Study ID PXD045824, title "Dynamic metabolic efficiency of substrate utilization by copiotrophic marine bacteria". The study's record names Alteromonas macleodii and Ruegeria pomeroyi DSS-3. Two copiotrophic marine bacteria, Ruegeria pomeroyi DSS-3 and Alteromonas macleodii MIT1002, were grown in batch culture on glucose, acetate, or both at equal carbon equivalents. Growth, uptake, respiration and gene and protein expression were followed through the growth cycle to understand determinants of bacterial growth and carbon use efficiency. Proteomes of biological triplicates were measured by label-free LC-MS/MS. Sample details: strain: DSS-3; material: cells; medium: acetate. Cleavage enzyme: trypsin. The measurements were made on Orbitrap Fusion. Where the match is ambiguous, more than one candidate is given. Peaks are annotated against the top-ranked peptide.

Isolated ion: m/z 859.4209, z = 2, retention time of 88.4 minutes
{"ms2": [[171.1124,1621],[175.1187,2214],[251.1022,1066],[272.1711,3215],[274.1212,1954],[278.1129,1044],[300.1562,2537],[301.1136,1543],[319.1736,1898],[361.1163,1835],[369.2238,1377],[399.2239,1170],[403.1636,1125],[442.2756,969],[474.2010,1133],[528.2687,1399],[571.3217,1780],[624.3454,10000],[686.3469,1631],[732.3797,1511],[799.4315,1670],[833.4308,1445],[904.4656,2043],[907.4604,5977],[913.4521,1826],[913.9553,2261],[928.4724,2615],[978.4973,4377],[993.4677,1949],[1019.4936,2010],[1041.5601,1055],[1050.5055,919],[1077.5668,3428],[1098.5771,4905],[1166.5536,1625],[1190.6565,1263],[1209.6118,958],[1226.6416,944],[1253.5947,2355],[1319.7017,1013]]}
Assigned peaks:
y1 175.1187
y2 272.1711
y4 442.2756
y5 571.3217
y6 686.3469
y7 799.4315
y8 928.4724
y9 1041.5601
y10 1098.5771
y11 1226.6416
y11-NH3 1209.6118
b4-H2O 474.2010
Possible sequences:
#1 VDYNQGLEIDEAVPR 99%
Modified residues: none | Formula: C74H116N20O27 | Theoretical neutral mass: 1716.8319 Da | Precursor error: -2.7 ppm | Explained intensity: 27% | Cleavages seen: 10 of 14 | Species: Ruegeria pomeroyi | Residues the ladder does not order: V1-N4, A12-V13
Another precursor seems to contribute: GLEVEIVAPADPSAPPR (2+), giving b2 171.1124, b3 300.1562, y3 369.2238, b4 399.2239, b5 528.2687, y6 624.3454, y9 907.4604, y10 978.4973, y11 1077.5668, y12 1190.6565, y13 1319.7017